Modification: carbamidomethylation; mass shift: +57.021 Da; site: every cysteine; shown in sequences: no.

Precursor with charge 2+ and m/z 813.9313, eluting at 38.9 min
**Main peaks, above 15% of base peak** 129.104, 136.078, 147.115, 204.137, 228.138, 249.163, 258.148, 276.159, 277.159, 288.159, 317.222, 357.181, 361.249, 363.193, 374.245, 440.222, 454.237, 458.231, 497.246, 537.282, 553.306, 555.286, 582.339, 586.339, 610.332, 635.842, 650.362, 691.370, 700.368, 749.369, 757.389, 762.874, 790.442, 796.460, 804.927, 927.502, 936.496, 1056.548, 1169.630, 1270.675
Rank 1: LNETIEHVTNLSEK
Estimated confidence: confident
Modified residues: none; Precursor error: +13.5 ppm; Backbone bonds with an ion: 11 of 13; Protein match: Valine--tRNA ligase (valS, A0AAW8RCY7); Position in protein: 614-627; Organism: Carnobacterium divergens
Fragment ions:
mz,ion
129.104,y1-18
147.115,y1
228.138,b2
258.148,y2-18
276.159,y2
357.181,b3
363.193,y3
440.222,b4-18
458.231,b4
553.306,b5-18
635.842,y11^2
691.370,y6
700.368,y12^2
757.389,y13^2
790.442,y7
804.927,prec-18^2
927.502,y8
936.496,b8
1056.548,y9
1169.630,y10
1270.675,y11

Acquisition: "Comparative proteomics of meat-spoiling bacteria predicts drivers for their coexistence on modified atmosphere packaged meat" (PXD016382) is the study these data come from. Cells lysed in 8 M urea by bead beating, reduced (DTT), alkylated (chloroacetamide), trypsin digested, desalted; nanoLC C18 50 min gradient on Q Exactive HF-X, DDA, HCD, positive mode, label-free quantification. The sample: material: bacterial cells; medium: meat simulation medium; time: exponential growth phase. The protease here was trypsin. Acquisition: HCD on Q Exactive HF-X.